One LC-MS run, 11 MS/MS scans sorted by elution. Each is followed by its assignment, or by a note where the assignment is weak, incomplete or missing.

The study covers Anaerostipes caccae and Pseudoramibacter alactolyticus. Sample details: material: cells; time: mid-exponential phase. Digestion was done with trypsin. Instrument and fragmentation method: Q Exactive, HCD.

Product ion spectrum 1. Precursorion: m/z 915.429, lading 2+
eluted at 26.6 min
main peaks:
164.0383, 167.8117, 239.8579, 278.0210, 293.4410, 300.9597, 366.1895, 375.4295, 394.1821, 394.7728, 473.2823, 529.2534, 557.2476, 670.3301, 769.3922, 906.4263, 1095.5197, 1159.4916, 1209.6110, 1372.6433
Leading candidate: ANAHYIVTEYGM(ox)ANMK via the M+1 peak
Certainty: 45%
Next best: ANAHYIVTEYGMANM(ox)K via the M+1 peak, 35%
Localization is not certain.
Peaks accounted for for the first candidate:
  1159.4916 y10
  394.1821 b4
  557.2476 b5
  670.3301 b6
  769.3922 b7
  366.1895 a4
  529.2534 a5

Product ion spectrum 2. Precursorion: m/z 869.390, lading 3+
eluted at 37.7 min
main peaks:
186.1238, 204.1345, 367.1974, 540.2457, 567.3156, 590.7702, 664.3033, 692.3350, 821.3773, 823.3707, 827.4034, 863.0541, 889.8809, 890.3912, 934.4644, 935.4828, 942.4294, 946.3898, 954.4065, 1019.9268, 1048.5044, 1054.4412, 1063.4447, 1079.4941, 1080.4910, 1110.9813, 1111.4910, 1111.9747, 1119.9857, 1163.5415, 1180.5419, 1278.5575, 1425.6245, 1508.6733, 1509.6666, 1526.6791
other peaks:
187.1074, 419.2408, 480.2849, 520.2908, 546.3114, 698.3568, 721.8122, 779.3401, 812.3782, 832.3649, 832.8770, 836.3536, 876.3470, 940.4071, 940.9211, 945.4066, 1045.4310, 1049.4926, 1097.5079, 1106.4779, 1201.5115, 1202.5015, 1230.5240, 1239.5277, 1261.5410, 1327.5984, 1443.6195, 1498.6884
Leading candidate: RVYTGDEINDDFTHDEMSIYGK via the M+1 peak
Certainty: 99%
Next best: -
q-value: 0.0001
Order not shown by the fragments: R1-Y3, G5-D6, G21-K22
Peaks accounted for:
  204.1345 y2
  367.1974 y3
  480.2849 y4
  567.3156 y5
  698.3568 y6
  827.4034 y7
  942.4294 y8
  1079.4941 y9
  540.2457 y9^2
  1180.5419 y10
  590.7702 y10^2
  1327.5984 y11
  664.3033 y11^2
  721.8122 y12^2
  779.3401 y13^2
  836.3536 y14^2
  419.2408 b3
  520.2908 b4
  692.3350 b6
  821.3773 b7
  934.4644 b8
  1048.5044 b9
  1163.5415 b10
  1278.5575 b11
  1425.6245 b12
  1526.6791 b13
  832.3649 b14^2
  889.8809 b15^2
  954.4065 b16^2
  1019.9268 b17^2
  1063.4447 b18^2
  1119.9857 b19^2
  1201.5115 b20^2
  186.1238 y2-18
  187.1074 y2-17
  1261.5410 b11-17
  1508.6733 b13-18
  1509.6666 b13-17
  823.3707 b14-18^2
  945.4066 b16-18^2
  1054.4412 b18-18^2
  1110.9813 b19-18^2
  1111.4910 b19-17^2
  1498.6884 a13
  863.0541 precursor-18^3
  1080.4910 y9 isotope

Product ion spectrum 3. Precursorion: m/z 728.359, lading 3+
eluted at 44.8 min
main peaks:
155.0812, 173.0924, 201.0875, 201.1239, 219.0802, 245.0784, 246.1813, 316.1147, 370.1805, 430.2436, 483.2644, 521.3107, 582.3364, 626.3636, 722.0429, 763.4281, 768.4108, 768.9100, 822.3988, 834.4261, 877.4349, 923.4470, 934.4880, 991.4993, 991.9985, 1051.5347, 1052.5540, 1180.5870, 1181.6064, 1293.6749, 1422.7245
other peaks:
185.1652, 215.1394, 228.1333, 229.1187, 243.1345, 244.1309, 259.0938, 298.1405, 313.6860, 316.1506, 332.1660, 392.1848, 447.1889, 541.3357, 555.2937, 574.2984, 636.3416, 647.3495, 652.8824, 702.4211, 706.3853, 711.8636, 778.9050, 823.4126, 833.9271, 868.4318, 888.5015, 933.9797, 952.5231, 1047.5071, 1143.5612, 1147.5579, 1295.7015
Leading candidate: AEDLSMLELEKTGEDGAFVK via the M+1 peak
Certainty: 99%
Next best: -
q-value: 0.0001
Order not shown by the fragments: A1-E2, G13-E14, G16-F18, V19-K20
Peaks accounted for:
  246.1813 y2
  521.3107 y5
  636.3416 y6
  822.3988 y8
  923.4470 y9
  1051.5347 y10
  1180.5870 y11
  1293.6749 y12
  647.3495 y12^2
  1422.7245 y13
  711.8636 y13^2
  768.4108 y14^2
  833.9271 y15^2
  877.4349 y16^2
  933.9797 y17^2
  991.4993 y18^2
  201.0875 b2
  316.1147 b3
  868.4318 y16-18^2
  1047.5071 y19-17^2
  173.0924 a2
  201.1239 internal LS
  215.1394 internal LE-28
  219.0802 internal SM
  229.1187 internal DL
  243.1345 internal LE
  245.0784 internal ED
  298.1405 internal DLS-18
  316.1506 internal DLS
  332.1660 internal LSM
  447.1889 internal DLSM
  768.9100 y14^2 isotope
  834.4261 y15^2 isotope
  934.4880 y17^2 isotope
  991.9985 y18^2 isotope

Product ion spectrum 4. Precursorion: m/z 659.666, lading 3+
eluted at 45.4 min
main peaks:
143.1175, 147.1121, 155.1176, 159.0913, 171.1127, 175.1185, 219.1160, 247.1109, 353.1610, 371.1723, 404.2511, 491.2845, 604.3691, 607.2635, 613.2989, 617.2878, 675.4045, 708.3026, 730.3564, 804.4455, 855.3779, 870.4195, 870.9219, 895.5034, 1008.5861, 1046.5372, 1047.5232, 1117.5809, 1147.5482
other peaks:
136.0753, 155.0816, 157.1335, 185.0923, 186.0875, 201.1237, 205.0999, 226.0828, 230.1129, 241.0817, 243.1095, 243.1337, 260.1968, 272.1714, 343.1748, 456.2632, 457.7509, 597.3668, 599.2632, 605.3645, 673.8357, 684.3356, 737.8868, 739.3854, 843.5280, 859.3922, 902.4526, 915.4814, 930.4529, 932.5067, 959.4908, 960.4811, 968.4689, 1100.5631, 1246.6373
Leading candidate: M(ox)VPSWLEANQEALSGTVK via the M+1 peak
Certainty: 98%
Next best: -
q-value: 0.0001
Order not shown by the fragments: M1-V2, P3-L6, G15-V17
Peaks accounted for:
  147.1121 y1
  404.2511 y4
  491.2845 y5
  604.3691 y6
  675.4045 y7
  804.4455 y8
  932.5067 y9
  1046.5372 y10
  1117.5809 y11
  1246.6373 y12
  247.1109 b2
  730.3564 b6
  859.3922 b7
  930.4529 b8
  915.4814 y9-17
  457.7509 y9-18^2
  1100.5631 y11-17
  599.2632 b5-18
  219.1160 a2
  185.0923 internal PS
  186.0875 internal AN
  201.1237 internal LS
  243.1095 internal NQ
  243.1337 internal LE
  353.1610 internal PSW-18
  371.1723 internal PSW
  613.2989 internal PSWLE
  684.3356 internal PSWLEA
  159.0913 Imm-W

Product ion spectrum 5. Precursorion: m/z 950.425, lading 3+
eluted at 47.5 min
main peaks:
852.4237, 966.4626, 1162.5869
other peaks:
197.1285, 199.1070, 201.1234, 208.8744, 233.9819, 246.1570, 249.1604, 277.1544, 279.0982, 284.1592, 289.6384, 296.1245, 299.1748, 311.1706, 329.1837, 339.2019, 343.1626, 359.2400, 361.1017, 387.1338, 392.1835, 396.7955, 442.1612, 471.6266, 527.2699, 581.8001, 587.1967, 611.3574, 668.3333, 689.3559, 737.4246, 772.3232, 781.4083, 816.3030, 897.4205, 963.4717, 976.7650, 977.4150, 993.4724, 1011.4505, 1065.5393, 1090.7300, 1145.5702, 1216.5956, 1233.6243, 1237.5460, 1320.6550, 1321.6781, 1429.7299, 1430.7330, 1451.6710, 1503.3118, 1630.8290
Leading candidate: LYDYLNDNPEC(cam)MSAPVNYTNDIAR via the M+1 peak
Certainty: 98%
Next best: -
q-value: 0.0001
Order not shown by the fragments: L1-Y2, Y4-L5, N6-N8, P9-E10, T19-D21, A23-R24
Peaks accounted for:
  246.1570 y2
  359.2400 y3
  689.3559 y6
  852.4237 y7
  966.4626 y8
  1065.5393 y9
  1162.5869 y10
  581.8001 y10^2
  1233.6243 y11
  1320.6550 y12
  1451.6710 y13
  277.1544 b2
  392.1835 b3
  668.3333 b5
  1011.4505 b8
  1237.5460 b10
  1145.5702 y10-17
  1216.5956 y11-17
  249.1604 a2
  197.1285 internal PV
  279.0982 internal YD
  311.1706 internal PVN
  343.1626 internal LND
  387.1338 internal PEC(cam)
  442.1612 internal YDY

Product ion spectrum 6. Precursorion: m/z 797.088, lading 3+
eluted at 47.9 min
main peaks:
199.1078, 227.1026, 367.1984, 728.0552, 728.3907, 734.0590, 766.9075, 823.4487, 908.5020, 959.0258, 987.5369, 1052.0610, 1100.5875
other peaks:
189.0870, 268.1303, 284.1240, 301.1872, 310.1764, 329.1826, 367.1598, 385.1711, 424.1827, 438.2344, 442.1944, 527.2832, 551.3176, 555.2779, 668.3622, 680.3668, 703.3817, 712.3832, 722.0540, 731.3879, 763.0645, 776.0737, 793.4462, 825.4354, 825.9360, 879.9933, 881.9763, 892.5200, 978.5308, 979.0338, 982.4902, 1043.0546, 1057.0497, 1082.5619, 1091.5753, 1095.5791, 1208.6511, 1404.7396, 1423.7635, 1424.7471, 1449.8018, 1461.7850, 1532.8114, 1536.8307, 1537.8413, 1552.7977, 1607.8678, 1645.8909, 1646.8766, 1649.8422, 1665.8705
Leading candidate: TSPEGTGIIAGGPSRDVLELAGYK via the M+1 peak
Certainty: 99%
Next best: -
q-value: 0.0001
Order not shown by the fragments: G12-D16, Y23-K24
Peaks accounted for:
  310.1764 y2
  367.1984 y3
  438.2344 y4
  551.3176 y5
  680.3668 y6
  793.4462 y7
  892.5200 y8
  1404.7396 y13
  731.3879 y14^2
  1532.8114 y15
  766.9075 y15^2
  1645.8909 y16
  823.4487 y16^2
  879.9933 y17^2
  908.5020 y18^2
  959.0258 y19^2
  987.5369 y20^2
  1052.0610 y21^2
  1100.5875 y22^2
  734.0590 y22^3
  763.0645 y23^3
  189.0870 b2
  978.5308 y20-18^2
  1043.0546 y21-18^2
  1091.5753 y22-18^2
  268.1303 b3-18
  199.1078 internal PE-28
  227.1026 internal PE
  284.1240 internal PEG
  329.1826 internal GTGI
  385.1711 internal PEGT
  442.1944 internal PEGTG
  555.2779 internal PEGTGI
  979.0338 y20-18^2 isotope

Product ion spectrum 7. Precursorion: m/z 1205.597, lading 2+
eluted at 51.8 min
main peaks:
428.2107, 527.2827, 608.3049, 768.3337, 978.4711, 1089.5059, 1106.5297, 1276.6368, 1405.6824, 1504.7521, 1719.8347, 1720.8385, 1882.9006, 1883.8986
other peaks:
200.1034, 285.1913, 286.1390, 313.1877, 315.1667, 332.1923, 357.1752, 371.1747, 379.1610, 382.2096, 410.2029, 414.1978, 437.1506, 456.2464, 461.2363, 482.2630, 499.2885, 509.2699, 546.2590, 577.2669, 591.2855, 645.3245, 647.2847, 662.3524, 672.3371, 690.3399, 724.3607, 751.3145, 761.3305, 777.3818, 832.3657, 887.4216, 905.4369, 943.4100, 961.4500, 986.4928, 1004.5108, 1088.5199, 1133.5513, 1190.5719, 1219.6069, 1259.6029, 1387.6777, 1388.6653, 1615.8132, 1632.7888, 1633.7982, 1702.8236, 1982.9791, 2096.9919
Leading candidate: AAGLDVYSQVEGIQPIC(cam)FENAK via the M+1 peak
Certainty: 99%
Next best: -
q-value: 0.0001
Order not shown by the fragments: A1-G3, P15-I16, N20-K22
Peaks accounted for:
  332.1923 y3
  461.2363 y4
  608.3049 y5
  768.3337 y6
  978.4711 y8
  1106.5297 y9
  1219.6069 y10
  1276.6368 y11
  1405.6824 y12
  1504.7521 y13
  1632.7888 y14
  1719.8347 y15
  1882.9006 y16
  2096.9919 y18
  200.1034 b3
  313.1877 b4
  428.2107 b5
  527.2827 b6
  690.3399 b7
  777.3818 b8
  905.4369 b9
  1004.5108 b10
  1133.5513 b11
  1190.5719 b12
  315.1667 y3-17
  591.2855 y5-17
  751.3145 y6-17
  961.4500 y8-17
  1088.5199 y9-18
  1089.5059 y9-17
  1259.6029 y11-17
  1387.6777 y12-18
  1388.6653 y12-17
  1702.8236 y15-17
  410.2029 b5-18
  509.2699 b6-18
  672.3371 b7-18
  887.4216 b9-18
  986.4928 b10-18
  285.1913 a4
  499.2885 a6
  662.3524 a7
  286.1390 internal GLD
  357.1752 internal QVE
  371.1747 internal PIC(cam)
  379.1610 internal YSQ
  414.1978 internal QVEG
  437.1506 internal C(cam)FE
  647.2847 internal PIC(cam)FE
  761.3305 internal PIC(cam)FEN
  1633.7982 y14 isotope
  1720.8385 y15 isotope
  1883.8986 y16 isotope

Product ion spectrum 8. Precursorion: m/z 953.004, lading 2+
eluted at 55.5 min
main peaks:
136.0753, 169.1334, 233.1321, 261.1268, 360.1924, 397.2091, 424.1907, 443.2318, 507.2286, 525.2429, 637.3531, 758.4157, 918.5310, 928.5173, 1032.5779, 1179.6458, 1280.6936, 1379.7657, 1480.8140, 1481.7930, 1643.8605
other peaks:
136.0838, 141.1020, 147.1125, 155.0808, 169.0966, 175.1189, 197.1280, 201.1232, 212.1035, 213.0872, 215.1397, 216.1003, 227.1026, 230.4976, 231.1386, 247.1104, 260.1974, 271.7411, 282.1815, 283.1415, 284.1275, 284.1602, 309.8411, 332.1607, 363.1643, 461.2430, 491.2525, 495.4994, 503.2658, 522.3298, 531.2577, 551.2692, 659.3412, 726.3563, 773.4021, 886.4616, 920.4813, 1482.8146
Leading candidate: M(ox)IYTVTFNPAIDYVIK via the M+1 peak
Certainty: 99%
Next best: -
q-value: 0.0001
Order not shown by the fragments: M1-I2, P9-I11, Y13-V14
Peaks accounted for:
  147.1125 y1
  260.1974 y2
  522.3298 y4
  637.3531 y5
  918.5310 y8
  1032.5779 y9
  1179.6458 y10
  1280.6936 y11
  1379.7657 y12
  1480.8140 y13
  1643.8605 y14
  261.1268 b2
  424.1907 b3
  525.2429 b4
  197.1280 b2-64
  360.1924 b3-64
  461.2430 b4-64
  507.2286 b4-18
  233.1321 a2
  141.1020 internal PA-28
  169.0966 internal PA
  201.1232 internal TV
  212.1035 internal NP
  282.1815 internal PAI
  283.1415 internal NPA
  363.1643 internal TFN
  397.2091 internal PAID
  491.2525 internal IDYV
  659.3412 internal PAIDYV
  136.0753 Imm-Y

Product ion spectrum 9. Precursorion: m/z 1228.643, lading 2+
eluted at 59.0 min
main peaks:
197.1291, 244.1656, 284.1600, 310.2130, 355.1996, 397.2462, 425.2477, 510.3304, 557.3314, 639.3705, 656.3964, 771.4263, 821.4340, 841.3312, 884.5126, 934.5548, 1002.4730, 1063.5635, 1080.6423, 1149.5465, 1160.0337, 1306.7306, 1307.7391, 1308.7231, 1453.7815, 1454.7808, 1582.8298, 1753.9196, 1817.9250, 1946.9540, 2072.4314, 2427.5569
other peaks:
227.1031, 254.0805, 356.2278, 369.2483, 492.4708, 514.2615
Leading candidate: SPVILESM(ox)EFPEPVIDVAIEPK via the M+1 peak
Certainty: 99%
Next best: -
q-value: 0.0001
Order not shown by the fragments: S1-V3, S7-M8, P11-E12, P13-V14, A18-E20, P21-K22
Peaks accounted for:
  244.1656 y2
  557.3314 y5
  656.3964 y6
  771.4263 y7
  884.5126 y8
  1080.6423 y10
  1306.7306 y12
  1453.7815 y13
  1582.8298 y14
  284.1600 b3
  397.2462 b4
  510.3304 b5
  639.3705 b6
  1002.4730 b9
  1149.5465 b10
  355.1996 y3-18
  369.2483 a4
  197.1291 internal PV
  227.1031 internal PE
  310.2130 internal PVI
  1307.7391 y12 isotope
  1454.7808 y13 isotope

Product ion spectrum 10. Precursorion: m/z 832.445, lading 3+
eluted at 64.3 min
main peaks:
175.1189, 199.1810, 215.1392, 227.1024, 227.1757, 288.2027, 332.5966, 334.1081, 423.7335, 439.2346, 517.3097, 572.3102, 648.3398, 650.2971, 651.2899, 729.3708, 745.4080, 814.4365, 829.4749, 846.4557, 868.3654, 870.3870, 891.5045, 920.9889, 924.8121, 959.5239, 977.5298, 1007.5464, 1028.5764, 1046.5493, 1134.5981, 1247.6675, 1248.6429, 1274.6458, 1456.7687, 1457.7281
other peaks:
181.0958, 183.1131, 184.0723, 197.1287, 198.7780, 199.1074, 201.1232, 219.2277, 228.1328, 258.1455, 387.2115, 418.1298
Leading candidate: KYFPELIDQISNSLTPMVATAR via the M+1 peak
Certainty: 80%
Next best: KYFPELIDQISN(deam)SLTPMVATAR, 15%
Either deamidation, or the instrument picked a heavier isotope.
Peaks accounted for for the first candidate:
  175.1189 y1
  517.3097 y5
  648.3398 y6
  745.4080 y7
  846.4557 y8
  423.7335 y8^2
  959.5239 y9
  1046.5493 y10
  439.2346 b3
  891.5045 b7
  1134.5981 b9
  1247.6675 b10

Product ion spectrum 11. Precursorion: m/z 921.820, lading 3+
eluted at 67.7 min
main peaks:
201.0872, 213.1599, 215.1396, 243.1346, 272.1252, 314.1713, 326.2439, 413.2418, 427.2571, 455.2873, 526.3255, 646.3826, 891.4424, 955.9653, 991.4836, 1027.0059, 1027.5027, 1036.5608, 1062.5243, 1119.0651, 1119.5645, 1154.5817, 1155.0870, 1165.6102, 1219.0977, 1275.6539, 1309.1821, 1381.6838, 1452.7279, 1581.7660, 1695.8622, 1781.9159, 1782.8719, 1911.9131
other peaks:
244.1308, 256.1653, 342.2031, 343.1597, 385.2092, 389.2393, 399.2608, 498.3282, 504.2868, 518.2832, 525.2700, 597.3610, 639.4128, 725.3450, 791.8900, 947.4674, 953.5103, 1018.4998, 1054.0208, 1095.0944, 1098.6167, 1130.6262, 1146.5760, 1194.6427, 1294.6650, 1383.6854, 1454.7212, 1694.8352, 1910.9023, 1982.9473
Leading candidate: LVLEAIAAAESIEASEEDFKKELEK via the M+1 peak
Certainty: 99%
Next best: -
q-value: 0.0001
Order not shown by the fragments: L1-V2, D18-K20, L23-K25
Peaks accounted for:
  389.2393 y3
  518.2832 y4
  646.3826 y5
  1036.5608 y8
  1165.6102 y9
  1294.6650 y10
  1381.6838 y11
  1452.7279 y12
  1581.7660 y13
  1694.8352 y14
  891.4424 y15^2
  1910.9023 y16
  955.9653 y16^2
  991.4836 y17^2
  1027.0059 y18^2
  1062.5243 y19^2
  1119.0651 y20^2
  1154.5817 y21^2
  1219.0977 y22^2
  1275.6539 y23^2
  213.1599 b2
  326.2439 b3
  455.2873 b4
  526.3255 b5
  639.4128 b6
  947.4674 y16-17^2
  1018.4998 y18-17^2
  1054.0208 y19-17^2
  498.3282 a5
  201.0872 internal EA
  215.1396 internal LE-28
  243.1346 internal LE
  256.1653 internal AIA
  272.1252 internal AAE
  314.1713 internal LEA
  342.2031 internal VLE
  343.1597 internal AAAE
  385.2092 internal EAIA
  413.2418 internal VLEA
  427.2571 internal LEAI
  1027.5027 y18^2 isotope
  1119.5645 y20^2 isotope
  1155.0870 y21^2 isotope
  1911.9131 y16 isotope